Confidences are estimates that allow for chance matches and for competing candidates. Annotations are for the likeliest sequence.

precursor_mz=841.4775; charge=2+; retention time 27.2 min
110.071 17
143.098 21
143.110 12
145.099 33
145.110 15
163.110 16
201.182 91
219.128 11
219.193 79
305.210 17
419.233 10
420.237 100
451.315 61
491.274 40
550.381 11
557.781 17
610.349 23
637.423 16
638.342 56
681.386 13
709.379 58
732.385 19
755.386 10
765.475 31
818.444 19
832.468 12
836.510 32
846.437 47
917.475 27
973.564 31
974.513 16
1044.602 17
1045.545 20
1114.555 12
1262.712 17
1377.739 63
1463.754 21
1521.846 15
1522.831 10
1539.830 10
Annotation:
* 110.07 = immonium H
* 305.21 = intact tag
* 420.24 = b1
* 451.32 = y1
* 491.27 = b2
* 550.38 = y2
* 557.78 = b9-H2O^2+
* 610.35 = a3
* 637.42 = y3
* 638.34 = b3
* 681.39 = a4
* 709.38 = b4
* 765.48 = y5
* 818.44 = a5
* 832.47 = precursor-H2O^2+
* 836.51 = y6
* 846.44 = b5
* 917.48 = b6
* 973.56 = y7
* 1044.60 = y8
* 1114.56 = b9-H2O
* 1262.71 = y10
Peptide: [iTRAQ8plex]-DAFAHAGASVK[iTRAQ8plex]
Certainty: 0.99
Modified residues: an iTRAQ 8-plex tag on the N-terminus and an iTRAQ 8-plex tag on K11
Molecular formula: C61[13C]14H120N20[15N]2O21
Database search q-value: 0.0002
Neutral mass: 1680.940 Da
Stretches of unproven order: G7-A8

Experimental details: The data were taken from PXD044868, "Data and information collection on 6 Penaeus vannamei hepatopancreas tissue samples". The sample analysed here came from Penaeus vannamei. Recorded for this sample: material: hepatopancreas; treatment: white spot syndrome virus infection; time: 12 h post infection. For digestion, trypsin was used. Tandem mass spectra were obtained on Q Exactive HF.